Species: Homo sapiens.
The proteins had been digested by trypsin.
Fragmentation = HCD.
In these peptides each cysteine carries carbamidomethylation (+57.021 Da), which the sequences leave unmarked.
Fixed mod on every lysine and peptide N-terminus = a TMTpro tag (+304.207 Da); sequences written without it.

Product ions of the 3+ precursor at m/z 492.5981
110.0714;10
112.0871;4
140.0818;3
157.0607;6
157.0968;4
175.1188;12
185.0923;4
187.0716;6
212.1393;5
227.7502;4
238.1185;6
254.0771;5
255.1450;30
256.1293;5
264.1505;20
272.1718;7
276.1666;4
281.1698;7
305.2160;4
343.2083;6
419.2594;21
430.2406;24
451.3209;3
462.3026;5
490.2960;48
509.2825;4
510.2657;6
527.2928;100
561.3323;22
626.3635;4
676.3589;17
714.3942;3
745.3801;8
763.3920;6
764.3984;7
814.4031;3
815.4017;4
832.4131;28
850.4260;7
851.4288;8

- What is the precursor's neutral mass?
  1474.772 Da, i.e. (m/z − 1.00728) × 3.

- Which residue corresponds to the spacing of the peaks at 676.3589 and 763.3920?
  The gap amounts to 87.0331; the matching residue is serine (S) at residue mass 87.0320.

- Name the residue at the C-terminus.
  Arginine, symbol R.

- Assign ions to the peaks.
  175.12 is y1; 272.17 is y2; 343.21 is y3; 430.24 is y4; 527.29 is y5; 264.15 is y5++; 626.36 is y6; 419.26 is b1; 490.30 is b2; 561.33 is b3; 676.36 is b4; 763.39 is b5; 850.43 is b6; 255.15 is y2-NH3; 509.28 is y5-H2O; 510.27 is y5-NH3; 745.38 is b5-H2O; 832.41 is b6-H2O; 462.30 is a2; 157.10 is int(PS-CO); 185.09 is int(PS); 187.07 is int(AD); 238.12 is int(PSA-H2O); 256.13 is int(PSA); 112.09 is immonium R-NH3; 305.22 is whole tag

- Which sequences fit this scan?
    NAADSSVPSAPR, firm, 99%

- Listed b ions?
  b1, b2, b3, b4, b5 and b6.